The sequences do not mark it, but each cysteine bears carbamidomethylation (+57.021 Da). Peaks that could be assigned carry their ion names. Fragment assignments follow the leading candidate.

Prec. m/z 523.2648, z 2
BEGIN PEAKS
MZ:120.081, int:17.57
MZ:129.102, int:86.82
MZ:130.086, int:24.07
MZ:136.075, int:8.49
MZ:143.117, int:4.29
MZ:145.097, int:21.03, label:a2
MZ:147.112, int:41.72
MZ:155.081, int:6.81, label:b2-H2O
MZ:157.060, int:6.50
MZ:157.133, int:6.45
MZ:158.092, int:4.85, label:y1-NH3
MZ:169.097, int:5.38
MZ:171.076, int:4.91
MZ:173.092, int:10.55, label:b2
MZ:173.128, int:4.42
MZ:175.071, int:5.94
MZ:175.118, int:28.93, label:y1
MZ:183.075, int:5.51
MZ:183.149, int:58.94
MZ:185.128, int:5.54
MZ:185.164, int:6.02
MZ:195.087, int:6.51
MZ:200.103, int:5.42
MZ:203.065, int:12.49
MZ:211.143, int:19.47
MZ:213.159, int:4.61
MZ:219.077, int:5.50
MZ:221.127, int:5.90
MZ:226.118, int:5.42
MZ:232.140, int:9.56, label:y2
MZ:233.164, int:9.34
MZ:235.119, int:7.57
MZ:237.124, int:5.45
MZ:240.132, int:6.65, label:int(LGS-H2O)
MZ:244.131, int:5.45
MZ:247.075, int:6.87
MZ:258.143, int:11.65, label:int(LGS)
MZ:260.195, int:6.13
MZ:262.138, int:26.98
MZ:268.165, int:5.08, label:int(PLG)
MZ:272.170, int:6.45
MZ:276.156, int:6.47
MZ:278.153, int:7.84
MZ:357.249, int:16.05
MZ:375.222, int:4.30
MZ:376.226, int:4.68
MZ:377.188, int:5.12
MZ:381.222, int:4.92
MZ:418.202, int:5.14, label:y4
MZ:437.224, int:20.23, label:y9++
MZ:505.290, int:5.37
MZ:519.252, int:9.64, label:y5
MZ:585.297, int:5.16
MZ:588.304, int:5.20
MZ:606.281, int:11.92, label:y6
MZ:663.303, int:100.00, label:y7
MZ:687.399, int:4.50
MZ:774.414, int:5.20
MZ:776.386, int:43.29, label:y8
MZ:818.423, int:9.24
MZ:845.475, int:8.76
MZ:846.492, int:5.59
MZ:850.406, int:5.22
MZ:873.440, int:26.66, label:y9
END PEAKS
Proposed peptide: TAPLGSTGEGR
ID confidence: 0.99
Lower-ranked matches: none close
Share of listed intensity explained: 38%; Stretches of unproven order: T1-A2, G8-E9

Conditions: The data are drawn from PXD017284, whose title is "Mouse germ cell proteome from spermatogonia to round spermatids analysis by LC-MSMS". Taxonomy: Mus musculus. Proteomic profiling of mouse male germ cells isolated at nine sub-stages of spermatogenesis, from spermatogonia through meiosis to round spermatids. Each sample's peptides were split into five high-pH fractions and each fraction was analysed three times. Recorded for this sample: material: male germ cells; fraction: fraction 1. The peptides result from digestion with trypsin. Acquisition details: instrument Q Exactive HF, fragmentation HCD.